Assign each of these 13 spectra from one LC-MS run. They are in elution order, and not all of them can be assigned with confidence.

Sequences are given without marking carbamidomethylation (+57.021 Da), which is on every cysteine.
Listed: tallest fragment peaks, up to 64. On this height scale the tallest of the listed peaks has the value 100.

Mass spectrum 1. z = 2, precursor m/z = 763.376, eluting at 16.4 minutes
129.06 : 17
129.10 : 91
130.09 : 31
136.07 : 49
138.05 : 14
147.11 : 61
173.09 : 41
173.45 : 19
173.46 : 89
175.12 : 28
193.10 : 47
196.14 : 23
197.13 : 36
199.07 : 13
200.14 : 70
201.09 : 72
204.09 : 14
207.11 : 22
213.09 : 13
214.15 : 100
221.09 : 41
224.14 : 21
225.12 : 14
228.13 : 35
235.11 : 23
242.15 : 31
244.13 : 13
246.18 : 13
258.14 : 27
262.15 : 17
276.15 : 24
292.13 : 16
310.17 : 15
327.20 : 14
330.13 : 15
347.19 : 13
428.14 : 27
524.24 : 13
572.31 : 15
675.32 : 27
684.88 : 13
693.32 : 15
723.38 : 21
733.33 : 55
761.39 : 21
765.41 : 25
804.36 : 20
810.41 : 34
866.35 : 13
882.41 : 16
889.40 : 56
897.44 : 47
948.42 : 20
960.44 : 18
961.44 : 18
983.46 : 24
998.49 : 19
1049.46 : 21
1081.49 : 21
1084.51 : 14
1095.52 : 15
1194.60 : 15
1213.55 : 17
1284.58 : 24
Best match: QIAETTSEFDKEK (99%)
Mods: none
Chemical formula: C65H104N16O26
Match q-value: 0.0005
Precursor neutral mass: 1524.737 Da
What each peak is:
- y1-H2O, 129.10
- y1-NH3, 130.09
- y1, 147.11
- a2, 214.15
- b2-H2O, 224.14
- b2-NH3, 225.12
- b2, 242.15
- y2-H2O, 258.14
- y2, 276.15
- y7, 882.41
- y8, 983.46
- y9, 1084.51
- y10, 1213.55
- y11, 1284.58

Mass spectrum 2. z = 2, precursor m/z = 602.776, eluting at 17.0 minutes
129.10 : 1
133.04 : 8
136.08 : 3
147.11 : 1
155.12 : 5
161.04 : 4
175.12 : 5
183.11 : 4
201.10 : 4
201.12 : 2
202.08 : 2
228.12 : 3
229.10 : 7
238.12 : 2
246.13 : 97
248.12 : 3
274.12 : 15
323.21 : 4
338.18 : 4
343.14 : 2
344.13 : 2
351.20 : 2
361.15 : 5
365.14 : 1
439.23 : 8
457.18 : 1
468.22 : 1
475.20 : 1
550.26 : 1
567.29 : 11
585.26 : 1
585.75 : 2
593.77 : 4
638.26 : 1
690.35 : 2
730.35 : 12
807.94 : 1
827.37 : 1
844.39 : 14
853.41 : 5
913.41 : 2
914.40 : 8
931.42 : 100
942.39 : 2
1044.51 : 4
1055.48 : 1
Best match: CLSNYQTYR (99%)
Mods: only the fixed ones
Chemical formula: C51H77N15O17S
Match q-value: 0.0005
Precursor neutral mass: 1203.537 Da
What each peak is:
- a1, 133.04
- immonium Y, 136.08
- y1, 175.12
- int(LS-H2O), 183.11
- int(LS), 201.12
- int(SN), 202.08
- a2, 246.13
- b2, 274.12
- y2, 338.18
- b3-H2O, 343.14
- b3, 361.15
- int(SNY), 365.14
- y3, 439.23
- b4-H2O, 457.18
- b4, 475.20
- y4-NH3, 550.26
- y4, 567.29
- precursor-H2O++, 593.77
- b5, 638.26
- y5, 730.35
- y6-NH3, 827.37
- y6, 844.39
- y7-H2O, 913.41
- y7-NH3, 914.40
- y7, 931.42
- y8, 1044.51

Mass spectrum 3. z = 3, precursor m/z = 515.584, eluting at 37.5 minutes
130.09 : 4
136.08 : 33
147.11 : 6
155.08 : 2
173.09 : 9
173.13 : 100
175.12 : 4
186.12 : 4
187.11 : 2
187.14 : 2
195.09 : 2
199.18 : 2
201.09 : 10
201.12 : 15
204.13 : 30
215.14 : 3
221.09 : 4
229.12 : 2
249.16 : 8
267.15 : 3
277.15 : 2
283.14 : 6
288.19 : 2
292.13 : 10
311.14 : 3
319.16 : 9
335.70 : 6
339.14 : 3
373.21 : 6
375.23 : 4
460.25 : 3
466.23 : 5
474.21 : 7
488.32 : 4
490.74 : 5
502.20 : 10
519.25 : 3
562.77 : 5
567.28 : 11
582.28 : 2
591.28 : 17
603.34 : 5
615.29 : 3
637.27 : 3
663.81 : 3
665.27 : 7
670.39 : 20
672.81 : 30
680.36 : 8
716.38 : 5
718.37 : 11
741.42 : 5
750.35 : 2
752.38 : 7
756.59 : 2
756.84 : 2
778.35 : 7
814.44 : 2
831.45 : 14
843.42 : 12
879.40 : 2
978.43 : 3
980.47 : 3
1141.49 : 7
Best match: SIYGSGHYITFDGK (99%)
Mods: none
Chemical formula: C71H101N17O22
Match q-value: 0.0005
Precursor neutral mass: 1543.730 Da
What each peak is:
- y1-NH3, 130.09
- immonium Y, 136.08
- y1, 147.11
- a2, 173.13
- y2-H2O, 186.12
- y2-NH3, 187.11
- int(IT-CO), 187.14
- int(GH), 195.09
- b2, 201.12
- y2, 204.13
- int(IT), 215.14
- int(YG), 221.09
- int(IY-CO), 249.16
- int(IY), 277.15
- y3, 319.16
- int(GSGH), 339.14
- y4, 466.23
- y8++, 490.74
- y9++, 519.25
- y10++, 562.77
- y5, 567.28
- y11-H2O++, 582.28
- y11++, 591.28
- y12-H2O++, 663.81
- y12++, 672.81
- y6, 680.36
- y7, 843.42
- y8, 980.47

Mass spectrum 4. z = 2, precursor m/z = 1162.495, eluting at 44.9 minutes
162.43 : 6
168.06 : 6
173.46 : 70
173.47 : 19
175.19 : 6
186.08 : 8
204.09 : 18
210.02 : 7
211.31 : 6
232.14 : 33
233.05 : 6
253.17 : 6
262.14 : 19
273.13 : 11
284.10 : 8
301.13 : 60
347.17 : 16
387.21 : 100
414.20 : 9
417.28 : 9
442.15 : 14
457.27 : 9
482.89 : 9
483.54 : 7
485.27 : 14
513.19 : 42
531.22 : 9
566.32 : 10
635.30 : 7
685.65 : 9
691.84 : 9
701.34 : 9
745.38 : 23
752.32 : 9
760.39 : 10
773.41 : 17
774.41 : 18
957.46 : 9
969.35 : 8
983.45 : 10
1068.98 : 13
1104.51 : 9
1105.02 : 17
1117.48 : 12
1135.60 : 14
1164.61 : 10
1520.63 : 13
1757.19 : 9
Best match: YHTECISGCVCPDGLLDDGR (90%)
Mods: only the fixed ones
Chemical formula: C94H146N28O35S3
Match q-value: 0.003
Precursor neutral mass: 2322.975 Da
What each peak is:
- y2, 232.14
- a2, 273.13
- b2, 301.13
- y3, 347.17
- b4, 531.22
- y7, 745.38
- y9, 957.46
- y10, 1117.48
- y14, 1520.63

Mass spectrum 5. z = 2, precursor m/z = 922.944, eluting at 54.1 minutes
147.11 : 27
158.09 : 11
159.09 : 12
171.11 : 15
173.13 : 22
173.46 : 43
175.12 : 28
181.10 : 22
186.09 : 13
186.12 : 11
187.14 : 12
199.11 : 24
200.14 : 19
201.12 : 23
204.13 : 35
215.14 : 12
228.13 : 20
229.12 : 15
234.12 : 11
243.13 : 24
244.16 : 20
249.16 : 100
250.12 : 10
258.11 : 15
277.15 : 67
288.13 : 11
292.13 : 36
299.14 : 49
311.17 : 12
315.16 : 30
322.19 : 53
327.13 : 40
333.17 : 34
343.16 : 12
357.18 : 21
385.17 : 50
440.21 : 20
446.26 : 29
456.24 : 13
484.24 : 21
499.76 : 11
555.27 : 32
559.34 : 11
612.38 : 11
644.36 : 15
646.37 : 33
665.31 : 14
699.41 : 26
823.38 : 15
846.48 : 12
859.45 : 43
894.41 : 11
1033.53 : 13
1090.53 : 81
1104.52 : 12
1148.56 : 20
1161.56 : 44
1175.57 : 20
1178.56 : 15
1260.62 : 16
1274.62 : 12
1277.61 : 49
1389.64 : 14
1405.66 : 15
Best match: IYYQQ(+0.98)DCNLSLLEGK (95%)
Mods: deamidation on Q5
Chemical formula: C81H125N19O28S
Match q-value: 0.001
Precursor neutral mass: 1843.873 Da
What each peak is:
- y1, 147.11
- y2-H2O, 186.12
- y2, 204.13
- a2, 249.16
- b2, 277.15
- y3-H2O, 315.16
- y3, 333.17
- b3, 440.21
- y4, 446.26
- y5, 559.34
- y6, 646.37
- y9, 1033.53
- y10, 1148.56
- y12, 1405.66

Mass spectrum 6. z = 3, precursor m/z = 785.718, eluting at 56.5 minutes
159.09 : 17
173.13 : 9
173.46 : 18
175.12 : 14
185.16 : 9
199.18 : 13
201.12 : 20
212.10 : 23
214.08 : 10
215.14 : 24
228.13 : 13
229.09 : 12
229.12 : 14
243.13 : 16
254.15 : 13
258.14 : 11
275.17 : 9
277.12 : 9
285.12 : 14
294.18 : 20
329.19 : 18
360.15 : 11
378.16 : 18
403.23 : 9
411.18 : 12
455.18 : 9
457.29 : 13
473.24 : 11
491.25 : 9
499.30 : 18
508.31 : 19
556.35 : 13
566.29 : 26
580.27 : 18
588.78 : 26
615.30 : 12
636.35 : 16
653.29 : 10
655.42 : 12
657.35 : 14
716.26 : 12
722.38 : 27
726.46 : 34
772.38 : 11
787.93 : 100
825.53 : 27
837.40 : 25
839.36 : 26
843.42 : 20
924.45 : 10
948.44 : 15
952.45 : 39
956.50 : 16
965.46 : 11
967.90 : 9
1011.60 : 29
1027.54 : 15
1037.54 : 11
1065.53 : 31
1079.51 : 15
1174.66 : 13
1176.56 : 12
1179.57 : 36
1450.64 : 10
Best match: unassigned
Precursor neutral mass: 2354.132 Da

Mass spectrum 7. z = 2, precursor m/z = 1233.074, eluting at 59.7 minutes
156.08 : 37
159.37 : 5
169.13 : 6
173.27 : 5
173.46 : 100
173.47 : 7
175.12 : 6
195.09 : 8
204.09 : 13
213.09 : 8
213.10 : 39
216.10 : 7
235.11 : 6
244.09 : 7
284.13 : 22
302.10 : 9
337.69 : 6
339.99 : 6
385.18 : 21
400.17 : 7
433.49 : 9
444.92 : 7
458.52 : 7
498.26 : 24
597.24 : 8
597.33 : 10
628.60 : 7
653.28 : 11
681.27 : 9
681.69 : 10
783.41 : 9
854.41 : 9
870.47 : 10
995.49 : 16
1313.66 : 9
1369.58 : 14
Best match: DGSFHHTCGGSLITPDWVLTAGH (90%)
Mods: only the fixed ones
Chemical formula: C108H157N31O34S
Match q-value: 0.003
Precursor neutral mass: 2464.133 Da
What each peak is:
- y1, 156.08
- y2-H2O, 195.09
- int(PD), 213.09
- y2, 213.10
- int(SF), 235.11
- y3, 284.13
- y4, 385.18
- y5, 498.26
- y6, 597.33
- a6, 653.28
- b6, 681.27
- y7, 783.41
- y9, 995.49
- b13, 1369.58

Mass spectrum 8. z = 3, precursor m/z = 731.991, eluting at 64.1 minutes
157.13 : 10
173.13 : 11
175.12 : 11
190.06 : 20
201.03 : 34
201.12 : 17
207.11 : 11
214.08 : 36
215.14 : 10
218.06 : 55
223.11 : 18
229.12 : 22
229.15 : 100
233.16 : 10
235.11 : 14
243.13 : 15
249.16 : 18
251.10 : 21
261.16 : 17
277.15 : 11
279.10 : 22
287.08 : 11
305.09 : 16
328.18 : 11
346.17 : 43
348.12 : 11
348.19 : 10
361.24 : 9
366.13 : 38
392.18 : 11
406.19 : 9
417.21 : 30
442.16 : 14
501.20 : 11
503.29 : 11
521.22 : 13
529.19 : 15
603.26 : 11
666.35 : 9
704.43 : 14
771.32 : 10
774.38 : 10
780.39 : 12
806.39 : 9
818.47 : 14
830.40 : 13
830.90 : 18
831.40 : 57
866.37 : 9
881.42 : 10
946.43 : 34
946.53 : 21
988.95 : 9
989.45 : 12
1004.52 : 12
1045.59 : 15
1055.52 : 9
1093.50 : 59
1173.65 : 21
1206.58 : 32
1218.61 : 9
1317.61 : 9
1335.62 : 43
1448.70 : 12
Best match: GCSYDYIEIFDGPHHSSPL (99%)
Mods: only the fixed ones
Chemical formula: C98H136N24O32S
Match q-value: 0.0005
Precursor neutral mass: 2192.951 Da
What each peak is:
- a2, 190.06
- b2, 218.06
- y2, 229.15
- b3-H2O, 287.08
- b3, 305.09
- int(SYD-H2O), 348.12
- int(SYD), 366.13
- int(DYI), 392.18
- int(YIE), 406.19
- int(YDY), 442.16
- int(DYIE), 521.22
- int(SYDY), 529.19
- y7, 774.38
- y14++, 806.39
- y8, 831.40
- y9, 946.43
- y17++, 988.95
- y17++ isotope, 989.45
- y10, 1093.50
- y11, 1206.58
- y12-H2O, 1317.61
- y12, 1335.62
- y13, 1448.70

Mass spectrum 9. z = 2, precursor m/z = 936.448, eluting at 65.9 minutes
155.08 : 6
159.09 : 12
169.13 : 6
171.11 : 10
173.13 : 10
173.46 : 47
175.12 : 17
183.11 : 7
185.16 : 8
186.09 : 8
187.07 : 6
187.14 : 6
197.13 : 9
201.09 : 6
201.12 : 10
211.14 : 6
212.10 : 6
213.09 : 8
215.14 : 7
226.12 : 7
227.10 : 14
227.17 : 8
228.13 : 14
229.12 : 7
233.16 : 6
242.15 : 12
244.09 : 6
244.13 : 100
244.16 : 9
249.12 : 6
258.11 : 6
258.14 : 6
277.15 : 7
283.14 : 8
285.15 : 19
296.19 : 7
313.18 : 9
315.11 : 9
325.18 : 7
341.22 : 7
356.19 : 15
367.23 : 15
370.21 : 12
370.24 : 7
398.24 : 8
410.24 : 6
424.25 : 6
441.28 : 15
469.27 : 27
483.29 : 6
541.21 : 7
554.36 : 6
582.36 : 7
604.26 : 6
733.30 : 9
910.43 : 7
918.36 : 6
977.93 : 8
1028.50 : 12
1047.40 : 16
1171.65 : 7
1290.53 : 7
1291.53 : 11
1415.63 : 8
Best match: GALGVAIPGCPETFEEPQ (85%)
Mods: only the fixed ones
Chemical formula: C82H126N20O28S
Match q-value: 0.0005
Precursor neutral mass: 1870.881 Da
What each peak is:
- y2-H2O, 226.12
- y2-NH3, 227.10
- int(GVA), 228.13
- b3, 242.15
- y2, 244.13
- int(PGC), 315.11
- int(ALGV), 341.22
- a5, 370.24
- b5, 398.24
- a6, 441.28
- b6, 469.27
- int(PGCPE), 541.21
- a7, 554.36
- b7, 582.36
- int(PETFE), 604.26
- y6-NH3, 733.30
- y11, 1290.53
- y11 isotope, 1291.53

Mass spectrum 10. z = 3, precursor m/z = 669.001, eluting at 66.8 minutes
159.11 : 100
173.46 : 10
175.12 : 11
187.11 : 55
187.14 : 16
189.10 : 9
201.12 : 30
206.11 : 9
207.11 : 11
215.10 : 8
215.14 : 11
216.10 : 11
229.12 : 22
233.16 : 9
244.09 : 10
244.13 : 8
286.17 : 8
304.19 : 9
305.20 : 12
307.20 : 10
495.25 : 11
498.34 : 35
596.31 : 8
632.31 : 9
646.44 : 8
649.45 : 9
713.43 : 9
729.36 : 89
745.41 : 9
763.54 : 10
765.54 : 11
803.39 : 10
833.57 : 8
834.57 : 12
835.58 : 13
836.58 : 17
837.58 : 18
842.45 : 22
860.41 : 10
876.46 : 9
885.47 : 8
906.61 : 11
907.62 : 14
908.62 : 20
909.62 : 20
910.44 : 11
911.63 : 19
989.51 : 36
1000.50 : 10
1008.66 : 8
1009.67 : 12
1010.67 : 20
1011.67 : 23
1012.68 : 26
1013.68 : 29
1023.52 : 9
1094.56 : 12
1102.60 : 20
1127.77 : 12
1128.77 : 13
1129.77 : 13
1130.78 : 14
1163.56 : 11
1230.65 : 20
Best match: SVVDMNEGALFLPHFNSK (99%)
Mods: none
Chemical formula: C90H137N23O27S
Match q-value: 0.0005
Precursor neutral mass: 2003.981 Da
What each peak is:
- a2, 159.11
- b2, 187.11
- b3, 286.17
- y4, 495.25
- y5, 632.31
- y6, 729.36
- y7, 842.45
- y15++, 860.41
- y8, 989.51
- y9, 1102.60
- y11, 1230.65

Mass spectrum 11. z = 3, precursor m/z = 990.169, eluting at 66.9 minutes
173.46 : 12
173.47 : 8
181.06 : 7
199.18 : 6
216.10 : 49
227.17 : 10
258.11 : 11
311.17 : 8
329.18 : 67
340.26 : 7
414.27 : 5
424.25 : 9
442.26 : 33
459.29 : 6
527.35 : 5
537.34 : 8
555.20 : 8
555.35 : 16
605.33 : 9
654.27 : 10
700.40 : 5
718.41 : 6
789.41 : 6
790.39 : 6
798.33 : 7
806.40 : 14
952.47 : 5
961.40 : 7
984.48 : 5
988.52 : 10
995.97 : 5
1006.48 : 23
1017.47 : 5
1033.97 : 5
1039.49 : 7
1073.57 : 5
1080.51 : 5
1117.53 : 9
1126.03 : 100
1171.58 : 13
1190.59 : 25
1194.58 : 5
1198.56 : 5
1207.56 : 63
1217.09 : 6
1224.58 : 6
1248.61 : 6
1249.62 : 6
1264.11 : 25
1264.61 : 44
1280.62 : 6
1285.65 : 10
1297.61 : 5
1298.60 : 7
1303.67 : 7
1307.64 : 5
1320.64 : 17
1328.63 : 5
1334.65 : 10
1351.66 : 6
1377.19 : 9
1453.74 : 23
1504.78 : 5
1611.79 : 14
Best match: SQLLLYPYGYTSEPAPDKEELDQLAK (90%)
Mods: none
Chemical formula: C135H206N30O45
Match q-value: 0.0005
Precursor neutral mass: 2967.485 Da
What each peak is:
- int(LL-CO), 199.18
- b2, 216.10
- int(LL), 227.17
- b3-H2O, 311.17
- b3, 329.18
- int(LLL), 340.26
- a4, 414.27
- b4-H2O, 424.25
- b4, 442.26
- y4, 459.29
- a5, 527.35
- b5-H2O, 537.34
- b5, 555.35
- b6-H2O, 700.40
- b6, 718.41
- precursor-NH3+++, 984.48
- y18++, 995.97
- y9, 1073.57
- y20-NH3++, 1117.53
- y20++, 1126.03
- y10-NH3, 1171.58
- y21-H2O++, 1198.56
- y21++, 1207.56
- y22++, 1264.11
- y22++ isotope, 1264.61
- y11, 1285.65
- y23++, 1320.64
- y24++, 1377.19
- y13, 1453.74

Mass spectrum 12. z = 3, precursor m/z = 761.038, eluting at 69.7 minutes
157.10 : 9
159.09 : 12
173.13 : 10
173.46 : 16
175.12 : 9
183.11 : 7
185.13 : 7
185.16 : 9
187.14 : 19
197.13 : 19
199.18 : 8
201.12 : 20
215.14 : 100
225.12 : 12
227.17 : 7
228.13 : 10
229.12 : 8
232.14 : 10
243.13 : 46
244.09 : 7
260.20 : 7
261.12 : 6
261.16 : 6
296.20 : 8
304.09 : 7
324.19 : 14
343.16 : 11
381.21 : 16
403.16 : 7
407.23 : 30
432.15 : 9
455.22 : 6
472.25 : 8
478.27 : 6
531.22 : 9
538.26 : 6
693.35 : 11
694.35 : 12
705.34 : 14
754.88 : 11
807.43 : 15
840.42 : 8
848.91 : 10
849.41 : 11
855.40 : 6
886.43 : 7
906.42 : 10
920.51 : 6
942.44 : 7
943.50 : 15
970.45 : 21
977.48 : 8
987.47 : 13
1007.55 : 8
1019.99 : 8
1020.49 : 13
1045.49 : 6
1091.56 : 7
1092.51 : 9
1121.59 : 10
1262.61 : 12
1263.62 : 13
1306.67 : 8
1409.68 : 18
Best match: E(+14.02)VVGADGMVFGLDHFGASAPYK (90%)
Mods: methylation on E1
Chemical formula: C104H153N25O31S
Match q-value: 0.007
Precursor neutral mass: 2280.092 Da
What each peak is:
- int(VG), 157.10
- int(LD-CO), 201.12
- a2, 215.14
- b2-H2O, 225.12
- int(VGA), 228.13
- int(LD), 229.12
- b2, 243.13
- int(GAD), 244.09
- int(PY), 261.12
- int(DGM), 304.09
- b3-H2O, 324.19
- int(VGAD), 343.16
- b4-H2O, 381.21
- int(DGMV), 403.16
- y3, 407.23
- y4, 478.27
- y7, 693.35
- y13++, 705.34
- y14++, 754.88
- y8, 840.42
- y16++, 848.91
- y16++ isotope, 849.41
- y17++, 906.42
- y19++, 970.45
- y9, 977.48
- y20++, 1019.99
- y20++ isotope, 1020.49
- y10, 1092.51
- y12, 1262.61
- y12 isotope, 1263.62
- y13, 1409.68

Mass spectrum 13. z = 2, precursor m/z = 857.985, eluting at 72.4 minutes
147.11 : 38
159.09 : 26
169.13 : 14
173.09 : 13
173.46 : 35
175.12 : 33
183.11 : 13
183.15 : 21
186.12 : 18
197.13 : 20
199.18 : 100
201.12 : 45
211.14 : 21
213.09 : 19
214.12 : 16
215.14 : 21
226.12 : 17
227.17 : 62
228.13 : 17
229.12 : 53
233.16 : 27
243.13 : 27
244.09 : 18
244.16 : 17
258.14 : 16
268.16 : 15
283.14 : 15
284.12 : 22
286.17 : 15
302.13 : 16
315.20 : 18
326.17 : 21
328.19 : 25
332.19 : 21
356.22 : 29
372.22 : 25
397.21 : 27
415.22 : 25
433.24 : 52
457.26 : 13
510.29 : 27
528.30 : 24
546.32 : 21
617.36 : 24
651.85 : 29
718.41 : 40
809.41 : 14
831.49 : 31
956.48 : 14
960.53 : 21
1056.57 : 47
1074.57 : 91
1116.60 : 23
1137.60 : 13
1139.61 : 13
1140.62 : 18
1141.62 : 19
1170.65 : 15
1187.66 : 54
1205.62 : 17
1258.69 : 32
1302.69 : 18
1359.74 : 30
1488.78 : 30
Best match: no reliable match
Precursor neutral mass: 1713.955 Da

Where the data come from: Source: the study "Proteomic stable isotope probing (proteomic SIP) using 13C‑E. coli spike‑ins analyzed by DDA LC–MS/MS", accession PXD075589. Benchmarking of proteomic stable isotope probing: peptides from E. coli grown with defined 13C enrichment (2%, 5%, 50%) were spiked into mouse fecal microbiome peptides at 10:1 or 100:1 ratios, in triplicate. The aim was to assess detection and atom% quantification of labeled peptides in a complex community background. Cleaved with trypsin. Data were collected with HCD fragmentation on Orbitrap Fusion.